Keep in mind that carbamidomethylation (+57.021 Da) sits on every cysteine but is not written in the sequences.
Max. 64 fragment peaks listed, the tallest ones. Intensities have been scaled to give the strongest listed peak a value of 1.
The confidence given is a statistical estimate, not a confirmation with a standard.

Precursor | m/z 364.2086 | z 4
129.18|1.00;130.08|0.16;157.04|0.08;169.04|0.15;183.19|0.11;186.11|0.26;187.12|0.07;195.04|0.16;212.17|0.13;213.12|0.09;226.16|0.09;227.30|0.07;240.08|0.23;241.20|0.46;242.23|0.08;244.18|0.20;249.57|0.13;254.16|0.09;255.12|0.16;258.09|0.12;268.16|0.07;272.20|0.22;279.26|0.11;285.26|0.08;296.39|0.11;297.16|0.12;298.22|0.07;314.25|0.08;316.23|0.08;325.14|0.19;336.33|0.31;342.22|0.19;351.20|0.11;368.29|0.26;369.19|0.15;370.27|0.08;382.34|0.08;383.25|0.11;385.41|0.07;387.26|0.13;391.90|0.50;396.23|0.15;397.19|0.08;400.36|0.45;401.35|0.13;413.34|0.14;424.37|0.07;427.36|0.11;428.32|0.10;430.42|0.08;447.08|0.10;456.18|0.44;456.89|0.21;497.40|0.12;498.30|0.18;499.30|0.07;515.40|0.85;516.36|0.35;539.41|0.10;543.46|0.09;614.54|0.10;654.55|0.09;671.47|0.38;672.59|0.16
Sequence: IKGQVQEGVDRPK (99%)
Mods: none | Formula: C62H108N20O20 | Theoretical neutral mass: 1452.8049 Da | Bond coverage: 6 of 12 | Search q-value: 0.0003 | Protein's organism: Methylorubrum extorquens | Stretches of unproven order: I1-Q4, V5-E7, P12-K13
Fragment annotation: 129.18 (y1-H2O); 244.18 (y2); 336.33 (y6++); 382.34 (y3-H2O); 400.36 (y3); 401.35 (y3 13C); 427.36 (b4); 497.40 (y4-H2O); 515.40 (y4); 516.36 (y4 13C); 614.54 (y5); 654.55 (b6 or b12++); 671.47 (y6); 672.59 (y6 13C)

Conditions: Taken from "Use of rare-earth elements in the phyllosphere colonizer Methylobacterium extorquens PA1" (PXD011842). The specimen is from Methylorubrum extorquens PA1. enzyme=trypsin. Fragmentation by HCD; spectra measured on Orbitrap Fusion. Fragments were measured at unit resolution, so match them within 0.5 m/z.